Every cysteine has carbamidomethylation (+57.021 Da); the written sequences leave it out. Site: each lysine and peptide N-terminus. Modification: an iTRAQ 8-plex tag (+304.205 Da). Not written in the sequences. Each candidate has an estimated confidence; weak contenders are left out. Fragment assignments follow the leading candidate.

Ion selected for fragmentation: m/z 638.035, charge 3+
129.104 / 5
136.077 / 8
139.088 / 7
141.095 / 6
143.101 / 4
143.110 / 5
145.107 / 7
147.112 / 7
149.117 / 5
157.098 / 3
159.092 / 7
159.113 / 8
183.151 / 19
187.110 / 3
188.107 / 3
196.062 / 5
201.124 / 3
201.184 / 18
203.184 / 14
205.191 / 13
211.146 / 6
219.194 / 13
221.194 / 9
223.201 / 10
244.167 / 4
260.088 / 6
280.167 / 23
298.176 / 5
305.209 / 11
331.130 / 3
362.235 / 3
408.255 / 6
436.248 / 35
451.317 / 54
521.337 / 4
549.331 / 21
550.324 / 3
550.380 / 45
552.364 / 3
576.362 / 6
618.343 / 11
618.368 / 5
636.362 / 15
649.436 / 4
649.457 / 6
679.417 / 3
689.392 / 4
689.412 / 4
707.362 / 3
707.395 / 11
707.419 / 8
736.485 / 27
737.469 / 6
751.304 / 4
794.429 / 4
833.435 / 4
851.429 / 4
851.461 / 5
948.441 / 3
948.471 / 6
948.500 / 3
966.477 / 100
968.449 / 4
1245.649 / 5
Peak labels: {"451.32": "y1 +K", "550.38": "y2 +V", "736.49": "y4 +SV", "436.25": "b1 +M", "549.33": "b2 +L", "636.36": "b3 +S", "707.40": "b4 +A", "794.43": "b5 +S", "966.48": "b7 +GD", "689.39": "b4-H2O", "833.44": "b6-H2O", "948.47": "b7-H2O", "408.26": "a1", "521.34": "a2", "305.21": "tag ion"}
Best match: MLSASGDPISVVK (99%)
Modifications: only the fixed ones | Chemical formula: C70[13C]14H146N20[15N]2O25S | Theoretical neutral mass: 1911.0961 Da | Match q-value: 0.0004 | Protein: Microsomal triglyceride transfer protein large subunit (MTTP, A0ABI7ZNJ9) | Organism: Felis catus

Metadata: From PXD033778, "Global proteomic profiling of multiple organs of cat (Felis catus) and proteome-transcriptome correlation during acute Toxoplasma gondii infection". In terms of species, the sample is from Felis catus. Conditions of this sample: time: 7 days post-infection. The peptides come from proteins digested with trypsin. These spectra were measured on TripleTOF 5600.